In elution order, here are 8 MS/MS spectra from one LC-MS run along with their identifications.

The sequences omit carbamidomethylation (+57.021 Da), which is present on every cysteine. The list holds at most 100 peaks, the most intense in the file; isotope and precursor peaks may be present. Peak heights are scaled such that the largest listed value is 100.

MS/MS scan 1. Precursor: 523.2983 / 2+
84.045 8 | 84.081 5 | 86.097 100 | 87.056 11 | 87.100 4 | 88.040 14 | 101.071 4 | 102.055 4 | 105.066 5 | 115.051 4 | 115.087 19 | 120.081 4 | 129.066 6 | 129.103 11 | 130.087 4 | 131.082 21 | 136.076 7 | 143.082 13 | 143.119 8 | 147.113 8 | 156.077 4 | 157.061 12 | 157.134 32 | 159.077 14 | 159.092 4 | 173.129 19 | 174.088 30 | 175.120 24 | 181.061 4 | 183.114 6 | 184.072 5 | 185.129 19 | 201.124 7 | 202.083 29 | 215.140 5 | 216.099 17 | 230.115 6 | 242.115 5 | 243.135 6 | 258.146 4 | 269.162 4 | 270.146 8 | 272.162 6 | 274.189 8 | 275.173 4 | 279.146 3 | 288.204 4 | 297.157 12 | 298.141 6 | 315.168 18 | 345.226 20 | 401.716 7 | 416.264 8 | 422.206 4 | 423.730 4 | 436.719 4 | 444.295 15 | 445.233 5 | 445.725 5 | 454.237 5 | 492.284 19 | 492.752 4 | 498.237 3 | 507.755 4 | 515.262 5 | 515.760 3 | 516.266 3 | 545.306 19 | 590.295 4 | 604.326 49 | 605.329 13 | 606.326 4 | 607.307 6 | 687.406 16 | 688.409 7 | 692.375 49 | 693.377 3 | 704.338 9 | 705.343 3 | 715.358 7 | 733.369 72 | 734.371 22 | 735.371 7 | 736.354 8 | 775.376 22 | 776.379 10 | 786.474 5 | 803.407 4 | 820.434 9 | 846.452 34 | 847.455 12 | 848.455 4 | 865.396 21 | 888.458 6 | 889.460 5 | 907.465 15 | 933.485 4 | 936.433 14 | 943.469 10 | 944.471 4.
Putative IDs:
1. ASTVAQIVEK (0.99)
Precursor mass error: +0.5 ppm
Backbone bonds with an ion: 4 of 9
Measured neutral mass: 1044.582 Da
Annotated peaks: 147.113: y1 | 687.406: y6 | 786.474: y7 | 159.077: b2 | 129.103: y1-H2O | 130.087: y1-NH3 | 258.146: y2-H2O | 242.115: b3-H2O | 131.082: a2 | 84.045: imm. E-H2O | 84.081: imm. K-NH3 | 86.097: imm. L/I | 101.071: imm. Q | 102.055: imm. E | 87.100: imm. L/I M+1 | 688.409: y6 M+1
Probable co-eluting peptide: NSLECVAVR, 2+, precursor 524.27. Ions: 175.120: y1 | 202.083: b2 | 274.189: y2 | 315.168: b3 | 345.226: y3 | 444.295: y4 | 604.326: y5 | 733.369: y6 | 846.452: y7 | 933.485: y8

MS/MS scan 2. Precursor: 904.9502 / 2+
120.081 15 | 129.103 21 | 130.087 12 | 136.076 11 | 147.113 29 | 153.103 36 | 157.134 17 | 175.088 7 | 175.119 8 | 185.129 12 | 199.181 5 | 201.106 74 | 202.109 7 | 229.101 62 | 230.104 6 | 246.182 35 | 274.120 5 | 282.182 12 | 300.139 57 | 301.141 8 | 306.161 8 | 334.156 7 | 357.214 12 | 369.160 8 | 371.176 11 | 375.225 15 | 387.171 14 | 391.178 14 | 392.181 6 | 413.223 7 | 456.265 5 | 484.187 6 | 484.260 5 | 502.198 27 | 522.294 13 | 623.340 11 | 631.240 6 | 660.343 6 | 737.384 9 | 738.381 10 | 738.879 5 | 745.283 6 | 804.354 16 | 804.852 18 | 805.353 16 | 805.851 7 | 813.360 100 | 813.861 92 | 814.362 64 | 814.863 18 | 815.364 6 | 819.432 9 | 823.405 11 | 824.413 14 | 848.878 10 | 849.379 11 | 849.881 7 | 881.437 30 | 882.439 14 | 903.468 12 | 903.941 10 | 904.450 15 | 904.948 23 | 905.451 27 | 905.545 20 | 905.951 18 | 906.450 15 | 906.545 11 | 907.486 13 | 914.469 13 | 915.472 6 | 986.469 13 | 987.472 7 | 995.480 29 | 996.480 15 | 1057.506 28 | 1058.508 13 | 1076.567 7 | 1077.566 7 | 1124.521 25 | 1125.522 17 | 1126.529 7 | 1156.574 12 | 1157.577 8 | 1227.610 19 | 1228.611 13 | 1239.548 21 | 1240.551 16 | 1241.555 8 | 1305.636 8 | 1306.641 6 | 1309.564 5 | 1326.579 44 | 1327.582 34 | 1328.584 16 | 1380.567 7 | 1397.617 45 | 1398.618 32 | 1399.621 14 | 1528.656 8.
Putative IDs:
1. FWGLGGDGTVGANKNSTK (0.90)
Precursor mass error: +0.3 ppm
Backbone bonds with an ion: 6 of 17
Measured neutral mass: 1807.886 Da
Annotated peaks: 147.113: y1 | 819.432: y8 | 1076.567: y11 | 1305.636: y14 | 738.381: y16++ | 334.156: b2 | 391.178: b3 | 129.103: y1-H2O | 130.087: y1-NH3 | 306.161: a2 | 904.948: precursor++ | 120.081: imm. F | 392.181: b3 M+1 | 738.879: y16++ M+1 | 905.451: precursor++ M+1 | 905.951: precursor++ M+2 | 906.450: precursor++ M+3 | 1077.566: y11 M+1 | 1306.641: y14 M+1
Probable co-eluting peptide: IAPMASDENGSNTFEVK, 2+, precursor 905.42. Ions: 185.129: b2 | 246.182: y2 | 282.182: b3 | 375.225: y3 | 413.223: b4 | 484.260: b5 | 522.294: y4 | 623.340: y5 | 737.384: y6 | 815.364: b8 | 824.413: y7 | 881.437: y8 | 995.480: y9 | 1124.521: y10 | 1239.548: y11 | 1326.579: y12 | 1397.617: y13 | 1528.656: y14

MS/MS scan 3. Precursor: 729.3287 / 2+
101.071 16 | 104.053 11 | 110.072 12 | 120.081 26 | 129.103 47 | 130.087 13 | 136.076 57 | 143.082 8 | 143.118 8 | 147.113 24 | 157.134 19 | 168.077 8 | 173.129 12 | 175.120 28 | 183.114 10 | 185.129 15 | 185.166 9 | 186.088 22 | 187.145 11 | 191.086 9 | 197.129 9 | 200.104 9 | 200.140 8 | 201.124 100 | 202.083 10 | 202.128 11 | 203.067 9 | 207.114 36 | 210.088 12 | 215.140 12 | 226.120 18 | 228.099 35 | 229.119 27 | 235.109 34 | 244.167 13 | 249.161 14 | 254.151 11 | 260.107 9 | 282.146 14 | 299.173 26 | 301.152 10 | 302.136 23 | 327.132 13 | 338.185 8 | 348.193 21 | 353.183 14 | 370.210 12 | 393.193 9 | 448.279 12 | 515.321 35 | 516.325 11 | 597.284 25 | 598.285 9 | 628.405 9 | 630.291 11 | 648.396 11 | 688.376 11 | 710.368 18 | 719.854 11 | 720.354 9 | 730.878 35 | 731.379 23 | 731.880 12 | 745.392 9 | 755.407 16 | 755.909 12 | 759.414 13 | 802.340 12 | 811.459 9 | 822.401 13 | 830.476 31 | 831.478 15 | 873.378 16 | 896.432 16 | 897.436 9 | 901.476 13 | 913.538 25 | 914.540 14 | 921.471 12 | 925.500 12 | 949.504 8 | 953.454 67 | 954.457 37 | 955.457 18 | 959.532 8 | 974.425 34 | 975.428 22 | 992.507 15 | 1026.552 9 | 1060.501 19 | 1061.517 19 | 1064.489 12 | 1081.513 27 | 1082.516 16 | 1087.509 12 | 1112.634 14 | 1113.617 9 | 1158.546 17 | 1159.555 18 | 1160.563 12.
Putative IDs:
1. ASSMQGGELGFMSR (0.99)
Precursor mass error: -0.7 ppm
Backbone bonds with an ion: 7 of 13
Measured neutral mass: 1456.643 Da
Annotated peaks: 175.120: y1 | 393.193: y3 | 597.284: y5 | 710.368: y6 | 896.432: y8 | 953.454: y9 | 1081.513: y10 | 1064.489: y10-NH3 | 228.099: b3-H2O | 101.071: imm. Q | 104.053: imm. M | 120.081: imm. F | 598.285: y5 M+1 | 897.436: y8 M+1 | 954.457: y9 M+1 | 955.457: y9 M+2 | 1082.516: y10 M+1

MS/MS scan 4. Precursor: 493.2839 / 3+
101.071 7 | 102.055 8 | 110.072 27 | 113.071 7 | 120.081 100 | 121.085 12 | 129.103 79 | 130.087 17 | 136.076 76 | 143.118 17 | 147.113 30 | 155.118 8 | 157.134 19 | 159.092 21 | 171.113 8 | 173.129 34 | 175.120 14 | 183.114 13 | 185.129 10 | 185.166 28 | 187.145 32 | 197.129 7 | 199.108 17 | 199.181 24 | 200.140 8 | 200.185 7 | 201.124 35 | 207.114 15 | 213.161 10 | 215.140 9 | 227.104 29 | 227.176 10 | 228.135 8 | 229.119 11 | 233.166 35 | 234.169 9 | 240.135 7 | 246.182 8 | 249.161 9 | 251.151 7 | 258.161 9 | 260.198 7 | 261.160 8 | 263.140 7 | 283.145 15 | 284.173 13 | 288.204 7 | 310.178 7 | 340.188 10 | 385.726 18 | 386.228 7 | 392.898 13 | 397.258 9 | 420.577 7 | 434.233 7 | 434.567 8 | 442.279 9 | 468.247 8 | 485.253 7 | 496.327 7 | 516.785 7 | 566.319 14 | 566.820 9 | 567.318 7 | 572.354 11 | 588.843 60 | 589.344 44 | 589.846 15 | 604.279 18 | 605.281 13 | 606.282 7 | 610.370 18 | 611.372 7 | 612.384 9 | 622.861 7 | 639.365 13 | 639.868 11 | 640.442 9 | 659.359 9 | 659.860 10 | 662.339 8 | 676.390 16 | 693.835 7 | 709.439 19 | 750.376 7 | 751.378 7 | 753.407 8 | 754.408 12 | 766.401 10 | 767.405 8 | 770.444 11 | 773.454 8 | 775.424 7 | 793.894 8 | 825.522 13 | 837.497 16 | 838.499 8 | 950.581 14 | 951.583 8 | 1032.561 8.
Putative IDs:
1. LSTPEIQVNVLHK (0.99)
Precursor mass error: -0.1 ppm
Backbone bonds with an ion: 10 of 12
Measured neutral mass: 1476.830 Da
Annotated peaks: 147.113: y1 | 284.173: y2 | 397.258: y3 | 496.327: y4 | 610.370: y5 | 709.439: y6 | 837.497: y7 | 950.581: y8 | 588.843: y10++ | 392.898: y10+++ | 639.365: y11++ | 201.124: b2 | 129.103: y1-H2O | 130.087: y1-NH3 | 183.114: b2-H2O | 173.129: a2 | 340.188: int(PEI) | 468.247: int(PEIQ) | 567.318: int(PEIQV) | 101.071: imm. Q | 102.055: imm. E | 110.072: imm. H | 589.344: y10++ M+1 | 589.846: y10++ M+2 | 611.372: y5 M+1 | 639.868: y11++ M+1 | 838.499: y7 M+1 | 951.583: y8 M+1

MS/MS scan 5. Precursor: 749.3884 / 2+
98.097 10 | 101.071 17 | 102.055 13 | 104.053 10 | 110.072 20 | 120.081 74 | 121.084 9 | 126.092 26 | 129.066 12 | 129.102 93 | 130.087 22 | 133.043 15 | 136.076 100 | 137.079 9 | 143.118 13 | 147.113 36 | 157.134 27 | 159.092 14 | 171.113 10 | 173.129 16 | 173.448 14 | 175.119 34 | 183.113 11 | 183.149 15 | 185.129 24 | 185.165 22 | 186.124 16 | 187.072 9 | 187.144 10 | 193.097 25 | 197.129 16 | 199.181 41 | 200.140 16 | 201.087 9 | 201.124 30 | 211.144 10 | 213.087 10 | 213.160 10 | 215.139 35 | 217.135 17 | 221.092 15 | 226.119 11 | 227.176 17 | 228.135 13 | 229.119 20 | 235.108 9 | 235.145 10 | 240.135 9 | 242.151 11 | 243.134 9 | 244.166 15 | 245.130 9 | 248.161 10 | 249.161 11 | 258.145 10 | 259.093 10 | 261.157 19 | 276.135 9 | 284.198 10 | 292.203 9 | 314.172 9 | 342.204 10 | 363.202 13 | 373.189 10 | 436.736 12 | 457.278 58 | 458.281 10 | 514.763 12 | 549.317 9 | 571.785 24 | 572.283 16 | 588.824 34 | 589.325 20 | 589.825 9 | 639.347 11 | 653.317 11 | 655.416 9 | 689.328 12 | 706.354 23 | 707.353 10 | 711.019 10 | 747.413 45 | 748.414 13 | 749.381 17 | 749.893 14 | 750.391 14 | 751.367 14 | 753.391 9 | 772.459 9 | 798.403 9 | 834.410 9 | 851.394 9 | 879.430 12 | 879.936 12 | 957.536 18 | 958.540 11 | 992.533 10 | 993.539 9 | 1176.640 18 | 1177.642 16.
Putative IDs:
1. GYTPSSIKDFINR (0.98)
Precursor mass error: -0.1 ppm
Backbone bonds with an ion: 4 of 12
Measured neutral mass: 1496.762 Da
Annotated peaks: 175.119: y1 | 549.317: y4 | 1176.640: y10 | 588.824: y10++ | 639.347: y11++ | 221.092: b2 | 193.097: a2 | 120.081: imm. F | 136.076: imm. Y | 121.084: imm. F M+1 | 137.079: imm. Y M+1 | 589.325: y10++ M+1 | 589.825: y10++ M+2 | 1177.642: y10 M+1

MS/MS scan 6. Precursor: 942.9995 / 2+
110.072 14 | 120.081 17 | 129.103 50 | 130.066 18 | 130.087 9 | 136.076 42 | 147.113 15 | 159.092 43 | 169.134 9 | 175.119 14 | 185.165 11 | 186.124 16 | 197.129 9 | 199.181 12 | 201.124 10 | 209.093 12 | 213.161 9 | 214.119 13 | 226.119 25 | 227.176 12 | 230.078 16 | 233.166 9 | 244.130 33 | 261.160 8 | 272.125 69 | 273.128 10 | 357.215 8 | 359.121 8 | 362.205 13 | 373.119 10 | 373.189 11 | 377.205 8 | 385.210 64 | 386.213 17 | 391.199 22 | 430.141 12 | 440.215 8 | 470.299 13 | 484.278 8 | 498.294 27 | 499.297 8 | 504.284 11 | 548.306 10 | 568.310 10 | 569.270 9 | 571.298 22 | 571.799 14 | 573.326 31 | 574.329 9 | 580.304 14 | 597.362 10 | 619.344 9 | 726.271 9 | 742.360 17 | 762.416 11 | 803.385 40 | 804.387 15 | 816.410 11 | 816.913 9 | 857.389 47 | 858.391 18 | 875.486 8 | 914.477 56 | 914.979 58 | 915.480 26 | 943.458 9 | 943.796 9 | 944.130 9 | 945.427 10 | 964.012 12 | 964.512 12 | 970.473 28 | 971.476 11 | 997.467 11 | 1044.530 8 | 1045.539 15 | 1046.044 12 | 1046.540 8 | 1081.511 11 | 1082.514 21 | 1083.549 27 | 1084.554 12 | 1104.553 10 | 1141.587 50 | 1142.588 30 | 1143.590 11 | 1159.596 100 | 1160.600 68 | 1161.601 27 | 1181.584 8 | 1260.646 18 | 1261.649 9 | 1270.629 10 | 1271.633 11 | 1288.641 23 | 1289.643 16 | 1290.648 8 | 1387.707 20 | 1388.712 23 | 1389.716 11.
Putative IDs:
1. DGVIIVEPGSGELASGLSGK (0.99)
Precursor mass error: +0.2 ppm
Backbone bonds with an ion: 8 of 19
Measured neutral mass: 1883.984 Da
Annotated peaks: 147.113: y1 | 548.306: y6 | 619.344: y7 | 1159.596: y13 | 580.304: y13++ | 1288.641: y14 | 1387.707: y15 | 272.125: b3 | 385.210: b4 | 498.294: b5 | 597.362: b6 | 129.103: y1-H2O | 130.087: y1-NH3 | 186.124: y2-H2O | 1044.530: y12-H2O | 1141.587: y13-H2O | 571.298: y13-H2O++ | 1270.629: y14-H2O | 244.130: a3 | 357.215: a4 | 470.299: a5 | 273.128: b3 M+1 | 386.213: b4 M+1 | 499.297: b5 M+1 | 571.799: y13-H2O++ M+1 | 1142.588: y13-H2O M+1 | 1143.590: y13-H2O M+2 | 1160.600: y13 M+1 | 1161.601: y13 M+2 | 1271.633: y14-H2O M+1 | 1289.643: y14 M+1 | 1290.648: y14 M+2 | 1388.712: y15 M+1 | 1389.716: y15 M+2

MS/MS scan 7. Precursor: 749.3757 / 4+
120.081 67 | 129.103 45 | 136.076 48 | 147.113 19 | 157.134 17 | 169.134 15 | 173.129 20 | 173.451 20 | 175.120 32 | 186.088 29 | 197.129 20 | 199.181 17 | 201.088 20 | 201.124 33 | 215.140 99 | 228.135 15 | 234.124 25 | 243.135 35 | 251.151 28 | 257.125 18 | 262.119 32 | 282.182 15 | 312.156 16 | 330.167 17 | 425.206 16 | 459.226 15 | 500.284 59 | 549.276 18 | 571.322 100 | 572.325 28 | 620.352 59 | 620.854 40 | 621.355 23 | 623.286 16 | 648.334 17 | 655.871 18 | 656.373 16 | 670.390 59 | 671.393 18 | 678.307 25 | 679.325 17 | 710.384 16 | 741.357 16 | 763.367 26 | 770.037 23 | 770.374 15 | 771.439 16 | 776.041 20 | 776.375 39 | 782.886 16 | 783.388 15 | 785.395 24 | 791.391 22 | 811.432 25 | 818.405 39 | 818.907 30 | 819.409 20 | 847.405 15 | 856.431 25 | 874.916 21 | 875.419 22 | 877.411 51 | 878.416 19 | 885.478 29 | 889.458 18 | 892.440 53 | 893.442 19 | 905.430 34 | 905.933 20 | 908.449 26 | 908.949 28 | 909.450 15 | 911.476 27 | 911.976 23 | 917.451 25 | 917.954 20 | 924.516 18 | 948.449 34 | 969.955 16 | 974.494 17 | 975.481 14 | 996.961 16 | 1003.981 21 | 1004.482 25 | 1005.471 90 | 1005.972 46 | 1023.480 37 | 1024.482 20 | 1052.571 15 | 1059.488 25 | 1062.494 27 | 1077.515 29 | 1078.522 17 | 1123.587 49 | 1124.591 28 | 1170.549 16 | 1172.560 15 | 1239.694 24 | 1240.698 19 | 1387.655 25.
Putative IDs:
1. LHNEELDKIANATDAPTFENTVAPLDR (0.90)
Precursor mass error: +0.2 ppm
Backbone bonds with an ion: 11 of 26
Measured neutral mass: 2993.474 Da
Annotated peaks: 175.120: y1 | 500.284: y4 | 571.322: y5 | 670.390: y6 | 771.439: y7 | 885.478: y8 | 251.151: b2 | 623.286: b5 | 782.886: b14++ | 818.405: b15++ | 917.451: b17++ | 908.449: b17-H2O++ | 257.125: int(ANA) | 282.182: int(APL) | 120.081: imm. F | 572.325: y5 M+1 | 671.393: y6 M+1 | 783.388: b14++ M+1 | 818.907: b15++ M+1 | 819.409: b15++ M+2 | 908.949: b17-H2O++ M+1 | 909.450: b17-H2O++ M+2 | 917.954: b17++ M+1

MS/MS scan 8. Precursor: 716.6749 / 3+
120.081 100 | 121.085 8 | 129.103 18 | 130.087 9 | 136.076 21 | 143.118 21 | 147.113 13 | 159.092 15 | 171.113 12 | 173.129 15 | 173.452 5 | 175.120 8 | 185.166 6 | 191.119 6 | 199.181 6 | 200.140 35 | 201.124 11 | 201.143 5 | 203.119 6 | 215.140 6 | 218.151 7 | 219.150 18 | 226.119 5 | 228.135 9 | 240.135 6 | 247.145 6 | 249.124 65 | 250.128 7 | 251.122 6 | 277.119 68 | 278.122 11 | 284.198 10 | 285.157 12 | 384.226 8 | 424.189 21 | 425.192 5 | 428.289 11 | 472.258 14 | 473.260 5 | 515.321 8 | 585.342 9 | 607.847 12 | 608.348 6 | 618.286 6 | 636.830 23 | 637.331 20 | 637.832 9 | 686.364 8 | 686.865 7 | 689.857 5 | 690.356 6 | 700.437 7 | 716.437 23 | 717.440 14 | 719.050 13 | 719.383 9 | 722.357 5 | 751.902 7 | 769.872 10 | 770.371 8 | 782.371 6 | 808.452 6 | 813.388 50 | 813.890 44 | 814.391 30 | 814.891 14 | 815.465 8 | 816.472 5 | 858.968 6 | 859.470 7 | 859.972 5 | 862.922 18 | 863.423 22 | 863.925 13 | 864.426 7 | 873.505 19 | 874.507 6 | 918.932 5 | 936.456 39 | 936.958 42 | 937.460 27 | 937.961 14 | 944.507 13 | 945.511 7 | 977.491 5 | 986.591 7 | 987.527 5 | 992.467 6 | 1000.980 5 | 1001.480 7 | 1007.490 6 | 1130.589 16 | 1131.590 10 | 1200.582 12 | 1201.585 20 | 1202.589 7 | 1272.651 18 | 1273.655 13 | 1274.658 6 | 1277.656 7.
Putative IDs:
1. FEFVSCTFWEDGKSPLAK (0.99)
Precursor mass error: -0.2 ppm
Backbone bonds with an ion: 15 of 17
Measured neutral mass: 2147.003 Da
Annotated peaks: 147.113: y1 | 218.151: y2 | 428.289: y4 | 515.321: y5 | 700.437: y7 | 815.465: y8 | 944.507: y9 | 1130.589: y10 | 1277.656: y11 | 689.857: y12++ | 769.872: y13++ | 813.388: y14++ | 862.922: y15++ | 936.456: y16++ | 1000.980: y17++ | 277.119: b2 | 424.189: b3 | 129.103: y1-H2O | 130.087: y1-NH3 | 200.140: y2-H2O | 201.124: y2-NH3 | 249.124: a2 | 219.150: int(FV-CO) | 247.145: int(FV) | 120.081: imm. F | 159.092: imm. W | 121.085: imm. F M+1 | 201.143: y2-H2O M+1 | 250.128: a2 M+1 | 278.122: b2 M+1 | 425.192: b3 M+1 | 690.356: y12++ M+1 | 770.371: y13++ M+1 | 813.890: y14++ M+1 | 814.391: y14++ M+2 | 814.891: y14++ M+3 | 816.472: y8 M+1 | 863.423: y15++ M+1 | 863.925: y15++ M+2 | 864.426: y15++ M+3 | 936.958: y16++ M+1 | 937.460: y16++ M+2 | 937.961: y16++ M+3 | 945.511: y9 M+1 | 1001.480: y17++ M+1 | 1131.590: y10 M+1

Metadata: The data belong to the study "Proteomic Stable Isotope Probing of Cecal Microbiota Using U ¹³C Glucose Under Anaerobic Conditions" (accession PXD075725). Experimental condition: organism: mouse cecal microbiota; treatment: 100% U-13C glucose labelling; medium: deoxygenated M9 medium with 0.3 g/L sodium thioglycolate; setting: anaerobic incubation. The peptides result from digestion with trypsin. The fragmentation method was HCD, and the measurements were made on Orbitrap Fusion Lumos.